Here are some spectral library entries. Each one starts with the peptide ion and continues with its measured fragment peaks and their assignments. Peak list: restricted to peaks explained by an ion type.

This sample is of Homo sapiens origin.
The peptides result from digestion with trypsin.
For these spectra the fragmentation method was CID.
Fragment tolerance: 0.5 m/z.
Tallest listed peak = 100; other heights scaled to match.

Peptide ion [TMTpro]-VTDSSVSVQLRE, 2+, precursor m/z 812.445
376.30|13 [a1]
404.32|27 [b1]
505.33|6 [b2]
545.27|6 [y4]
620.34|59 [b3]
679.40|6 [a4]
731.43|11 [y6]
738.96|23 [b11^2+]
776.41|9 [b5-H2O]
794.48|53 [b5]
795.45|18 [b5 iso1]
803.41|24 [precursor-H2O^2+]
830.53|5 [y7]
875.49|8 [b6-H2O]
893.45|12 [b6]
962.54|9 [b7-H2O]
980.48|9 [b7]
1004.56|100 [y9]
1005.52|24 [y9 iso1]
1061.61|12 [b8-H2O]
1119.55|12 [y10]
1207.68|9 [b9]
1220.64|55 [y11]
1221.59|19 [y11 iso1]
Assignment confidence: confident

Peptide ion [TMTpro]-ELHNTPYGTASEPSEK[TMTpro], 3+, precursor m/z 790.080
450.25|9 [b5^2+]
451.34|15 [y1]
547.36|7 [b2]
580.35|11 [y2]
649.26|6 [y3-H2O]
650.31|22 [y3-NH3 or b9-H2O^2+]
659.31|7 [b9^2+]
684.43|8 [b3]
685.88|20 [b10-H2O^2+]
694.83|14 [b10^2+]
726.50|11 [y11-H2O^2+]
729.38|16 [b11-H2O^2+]
735.34|14 [y11^2+]
738.33|8 [b11^2+]
746.42|6 [y4-H2O]
747.45|13 [y4-NH3]
764.47|100 [y4]
765.44|25 [y4 iso1]
781.35|14 [b4-NH3]
793.83|7 [b12-H2O^2+]
798.47|7 [b4]
802.88|15 [b12^2+]
893.51|9 [y5]
899.50|26 [b5]
900.41|7 [b5 iso1]
980.52|20 [y6]
981.44|6 [y6 iso1]
1051.59|7 [y7]
Assignment confidence: confident